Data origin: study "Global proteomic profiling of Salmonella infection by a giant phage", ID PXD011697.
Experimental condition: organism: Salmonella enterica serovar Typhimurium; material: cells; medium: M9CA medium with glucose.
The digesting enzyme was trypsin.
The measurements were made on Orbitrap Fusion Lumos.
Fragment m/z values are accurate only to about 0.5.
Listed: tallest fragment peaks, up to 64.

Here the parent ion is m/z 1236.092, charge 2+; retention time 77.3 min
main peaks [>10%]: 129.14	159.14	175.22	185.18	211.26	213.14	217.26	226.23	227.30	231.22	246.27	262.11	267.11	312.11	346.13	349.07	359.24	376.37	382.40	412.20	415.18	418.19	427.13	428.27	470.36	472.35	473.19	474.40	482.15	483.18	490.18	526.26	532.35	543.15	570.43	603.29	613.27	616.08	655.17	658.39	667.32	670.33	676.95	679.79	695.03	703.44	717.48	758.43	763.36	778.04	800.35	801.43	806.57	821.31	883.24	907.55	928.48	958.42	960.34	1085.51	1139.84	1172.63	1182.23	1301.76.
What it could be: {"DENIWYHEIDLDKPGATLDAR": "very strong"}
Modifications: none; Calculated monoisotopic mass: 2470.1765 Da; Explained intensity: 22%; Bond coverage: 9 of 20; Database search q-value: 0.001; Observed mass: 2470.169 Da; Order taken from the database: D1-N3, I4-W5, E8-D12, G15-D19
Annotation: 175.22 -> y1+; 246.27 -> y2+; 703.44 -> y7+; 800.35 -> y8+; 928.48 -> y9+; 907.55 -> y16++; 359.24 -> b3+; 821.31 -> b6+; 958.42 -> b7+; 658.39 -> b5+ or b10++; 159.14 -> imm W; 801.43 -> y8+ isotope